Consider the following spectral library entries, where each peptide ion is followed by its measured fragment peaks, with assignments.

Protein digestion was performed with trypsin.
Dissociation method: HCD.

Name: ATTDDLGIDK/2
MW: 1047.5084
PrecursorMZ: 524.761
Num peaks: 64
127.086 132
129.102 147 y1-18
130.086 101 y1-17
145.097 697 a2
147.113 143 y1
155.081 128 b2-18
157.097 34
171.076 28
173.092 432 b2
175.107 92 internal-TT-28
185.056 26
185.091 70 internal-TT-18
189.087 47 internal-TD-28
199.071 27 internal-TD-18
201.122 25 internal-DL-28
203.102 86 internal-TT
210.123 32
217.081 73 internal-TD
226.118 44
229.116 25 internal-DL
231.061 28 internal-DD
244.129 85 y2-18
245.112 36 y2-17
256.128 98 b3-18
262.139 680 y2
286.139 53 internal-DLG
314.098 38 internal-TDD-18
332.108 147 internal-TDD
344.145 24 internal-DDL
375.223 129 y3
399.226 39 internal-DLGI
401.166 105 internal-DDLG
429.713 57 y8-18(2+)
432.244 411 y4
433.157 25 internal-TTDD
438.718 50 y8(2+)
445.194 29 internal-TDDL
458.225 89
471.231 546
480.237 42 y9-18(2+)
484.203 68
489.242 31 y9(2+)
497.744 24
498.236 50
502.214 183
506.750 138
514.250 39
515.756 38 precursor-18(2+)
532.310 25
545.328 274 y5
567.239 50
587.304 44
615.297 52
638.278 36
660.355 352 y6
680.324 37
757.371 27 y7-18
775.382 603 y7
858.411 63 y8-18
876.429 999 y8
941.450 29
959.472 30 y9-18
977.477 115 y9
987.460 36
Confidence: 99%